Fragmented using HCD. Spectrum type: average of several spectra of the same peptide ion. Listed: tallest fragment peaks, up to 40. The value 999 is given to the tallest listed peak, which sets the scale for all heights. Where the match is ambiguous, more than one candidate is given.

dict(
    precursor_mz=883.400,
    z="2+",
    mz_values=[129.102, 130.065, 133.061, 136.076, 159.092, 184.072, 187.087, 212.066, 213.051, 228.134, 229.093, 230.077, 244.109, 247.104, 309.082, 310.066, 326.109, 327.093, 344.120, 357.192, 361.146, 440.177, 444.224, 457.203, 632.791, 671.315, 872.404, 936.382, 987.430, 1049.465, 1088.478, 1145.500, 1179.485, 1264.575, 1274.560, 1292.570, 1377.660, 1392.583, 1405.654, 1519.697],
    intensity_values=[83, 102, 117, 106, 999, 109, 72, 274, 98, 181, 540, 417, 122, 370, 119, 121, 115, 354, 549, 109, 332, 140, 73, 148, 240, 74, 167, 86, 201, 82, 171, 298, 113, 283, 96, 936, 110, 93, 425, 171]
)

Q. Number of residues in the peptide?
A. It has 15 residues.

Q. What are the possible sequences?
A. LGWSQYHDTGFINNN
Estimated confidence: 0.99

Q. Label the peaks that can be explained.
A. 133.06 (y1) | 136.08 (imm. Y) | 159.09 (imm. W) | 228.13 (internal-IN) | 229.09 (y2-H2O) | 230.08 (y2-NH3) | 244.11 (internal-GW) | 247.10 (y2) | 344.12 (y3-NH3) | 357.19 (b3) | 361.15 (y3) | 444.22 (b4) | 457.20 (y4-NH3) | 872.40 (b7) | 987.43 (b8) | 1088.48 (b9) | 1145.50 (b10) | 1264.58 (a11) | 1274.56 (b11-H2O) | 1292.57 (b11) | 1377.66 (a12) | 1392.58 (y12-NH3) | 1405.65 (b12) | 1519.70 (b13)